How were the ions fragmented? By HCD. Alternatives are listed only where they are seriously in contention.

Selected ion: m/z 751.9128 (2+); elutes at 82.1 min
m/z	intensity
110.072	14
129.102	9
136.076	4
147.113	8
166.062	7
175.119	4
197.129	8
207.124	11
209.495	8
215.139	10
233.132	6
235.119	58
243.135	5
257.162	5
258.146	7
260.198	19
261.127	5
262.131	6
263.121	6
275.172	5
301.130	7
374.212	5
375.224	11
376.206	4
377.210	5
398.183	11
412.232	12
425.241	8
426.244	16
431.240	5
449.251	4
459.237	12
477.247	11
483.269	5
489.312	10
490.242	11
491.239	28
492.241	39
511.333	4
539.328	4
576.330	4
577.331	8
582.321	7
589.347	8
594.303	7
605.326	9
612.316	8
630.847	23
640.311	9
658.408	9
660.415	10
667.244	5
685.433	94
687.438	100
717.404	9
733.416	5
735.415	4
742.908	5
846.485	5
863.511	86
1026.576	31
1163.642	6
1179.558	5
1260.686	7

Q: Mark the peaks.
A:
| m/z | ion |
|---|---|
| 110.072 | immonium H |
| 129.102 | y1-H2O |
| 136.076 | immonium Y |
| 147.113 | y1 |
| 215.139 | a2 |
| 243.135 | b2 |
| 257.162 | y2-H2O |
| 258.146 | y2-NH3 |
| 275.172 | y2 |
| 375.224 | y7-NH3++ |
| 398.183 | internal PHY |
| 412.232 | y3 |
| 449.251 | a4 |
| 459.237 | b4-H2O |
| 477.247 | b4 |
| 483.269 | y4 |
| 582.321 | y10++ |
| 589.347 | internal PGLLAH |
| 612.316 | a5 |
| 630.847 | y11++ |
| 640.311 | b5 |
| 742.908 | parent-H2O++ |
| 846.485 | y8-NH3 |
| 863.511 | y8 |
| 1026.576 | y9 |
| 1163.642 | y10 |
| 1260.686 | y11 |

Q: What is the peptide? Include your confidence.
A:
1. ELPHYPGLLAHQK (99%)

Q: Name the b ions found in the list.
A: b2, b4 and b5.

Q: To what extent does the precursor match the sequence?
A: Compared with the calculated m/z (751.9094), the error amounts to +4.6 ppm.

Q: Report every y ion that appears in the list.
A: y1, y2, y3, y4, y8, y9, y10 and y11.